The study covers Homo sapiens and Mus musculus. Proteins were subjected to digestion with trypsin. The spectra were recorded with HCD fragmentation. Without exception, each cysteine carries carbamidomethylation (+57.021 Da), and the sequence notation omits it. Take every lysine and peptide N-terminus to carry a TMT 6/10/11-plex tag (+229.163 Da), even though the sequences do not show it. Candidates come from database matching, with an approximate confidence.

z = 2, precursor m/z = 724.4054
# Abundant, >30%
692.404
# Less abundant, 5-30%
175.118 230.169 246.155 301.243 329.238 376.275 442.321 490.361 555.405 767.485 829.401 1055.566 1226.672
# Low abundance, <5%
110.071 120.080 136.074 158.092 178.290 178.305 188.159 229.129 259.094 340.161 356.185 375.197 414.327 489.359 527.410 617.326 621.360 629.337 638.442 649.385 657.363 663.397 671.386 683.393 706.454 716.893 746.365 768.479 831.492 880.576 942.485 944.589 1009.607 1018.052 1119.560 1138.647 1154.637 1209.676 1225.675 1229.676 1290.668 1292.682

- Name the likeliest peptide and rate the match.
  VLLM(ox)ELEEAR (very high)

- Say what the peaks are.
  158.092 → y1-17
175.118 → y1
229.129 → y2-17
230.169 → tag ion
246.155 → y2
301.243 → a1
329.238 → b1
375.197 → y3
414.327 → a2
442.321 → b2
527.410 → a3
555.405 → b3
617.326 → y5
638.442 → b4-64
692.404 → precursor-64^2+
746.365 → y6
767.485 → b5-64
829.401 → y7-64
942.485 → y8-64
1009.607 → b7-64
1055.566 → y9-64
1119.560 → y9
1138.647 → b8-64

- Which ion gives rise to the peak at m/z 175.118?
  That's y1 at m/z 175.118, in other words the last residue (R), charge 1+.

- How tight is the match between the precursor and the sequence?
  The theoretical value, m/z 724.4050, yields a relative error of +0.5 ppm.

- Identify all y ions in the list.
  y1, y2, y3, y5, y6 and y9.

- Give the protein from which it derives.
  Nucleoprotein TPR (TPR, P12270, Homo sapiens), residues 502 to 511; the same sequence is also encoded elsewhere (other genes: 1).